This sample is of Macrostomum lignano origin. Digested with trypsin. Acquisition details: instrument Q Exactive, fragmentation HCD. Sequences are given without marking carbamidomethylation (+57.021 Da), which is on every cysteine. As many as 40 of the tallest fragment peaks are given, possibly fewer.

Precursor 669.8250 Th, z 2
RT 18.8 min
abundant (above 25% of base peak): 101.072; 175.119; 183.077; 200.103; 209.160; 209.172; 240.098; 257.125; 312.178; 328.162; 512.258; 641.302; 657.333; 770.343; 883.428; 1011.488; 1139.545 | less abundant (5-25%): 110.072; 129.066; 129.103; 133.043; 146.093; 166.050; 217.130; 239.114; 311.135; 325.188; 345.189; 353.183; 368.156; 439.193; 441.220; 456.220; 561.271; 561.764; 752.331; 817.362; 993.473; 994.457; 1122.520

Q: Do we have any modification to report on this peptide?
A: Nope.

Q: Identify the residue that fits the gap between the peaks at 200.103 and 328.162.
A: A gap of 128.059 fits glutamine (Q), residue mass 128.059.

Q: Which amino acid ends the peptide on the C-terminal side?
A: Arginine, i.e. R.

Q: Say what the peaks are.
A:
- 101.072: immonium Q
- 110.072: immonium H
- 175.119: y1
- 183.077: b2-17
- 200.103: b2
- 257.125: int. QQ
- 311.135: b3-17
- 312.178: y2
- 328.162: b3
- 439.193: b4-17
- 441.220: y3
- 456.220: b4
- 512.258: y4
- 561.271: y9-18(2+)
- 561.764: y9-17(2+)
- 641.302: y5
- 752.331: y6-18
- 770.343: y6
- 883.428: y7
- 993.473: y8-18
- 994.457: y8-17
- 1011.488: y8
- 1122.520: y9-17
- 1139.545: y9

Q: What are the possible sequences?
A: AQQQIEEAEHR [high, 99%]

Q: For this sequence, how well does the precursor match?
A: Theory gives m/z 669.8235; the error is then +2.3 ppm.